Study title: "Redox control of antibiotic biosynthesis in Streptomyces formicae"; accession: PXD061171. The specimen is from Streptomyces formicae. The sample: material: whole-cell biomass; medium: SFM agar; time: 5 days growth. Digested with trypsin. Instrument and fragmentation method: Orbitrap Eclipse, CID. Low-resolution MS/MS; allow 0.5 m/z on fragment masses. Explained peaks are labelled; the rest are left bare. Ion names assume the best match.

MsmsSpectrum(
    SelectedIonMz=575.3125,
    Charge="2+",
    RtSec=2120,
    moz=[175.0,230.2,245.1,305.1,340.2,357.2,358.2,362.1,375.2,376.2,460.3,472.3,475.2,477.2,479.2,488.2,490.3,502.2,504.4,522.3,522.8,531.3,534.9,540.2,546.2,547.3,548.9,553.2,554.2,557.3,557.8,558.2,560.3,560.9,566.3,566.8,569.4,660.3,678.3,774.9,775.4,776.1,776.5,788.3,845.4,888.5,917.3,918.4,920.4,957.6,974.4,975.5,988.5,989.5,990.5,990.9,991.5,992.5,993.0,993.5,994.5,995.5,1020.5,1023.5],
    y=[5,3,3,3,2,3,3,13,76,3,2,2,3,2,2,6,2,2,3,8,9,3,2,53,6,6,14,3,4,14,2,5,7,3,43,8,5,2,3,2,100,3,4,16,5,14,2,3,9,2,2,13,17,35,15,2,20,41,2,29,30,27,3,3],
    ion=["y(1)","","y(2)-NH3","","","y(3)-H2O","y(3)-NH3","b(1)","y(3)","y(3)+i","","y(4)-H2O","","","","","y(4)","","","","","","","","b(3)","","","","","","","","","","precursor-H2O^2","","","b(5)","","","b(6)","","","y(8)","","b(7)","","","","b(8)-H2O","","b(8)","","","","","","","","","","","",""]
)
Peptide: (+304.21)-GPSGGDLSR
How sure: confident
Modified residues: a TMTpro tag on the N-terminus | Molecular formula: C41[13C]7H81N13[15N]2O17 | Share of listed intensity explained: 41% | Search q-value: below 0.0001 | From protein: Putative secreted protein (KY5_2480, A0A291Q7H2) | Protein positions: 97-105 | Precursor neutral mass: 1148.610 Da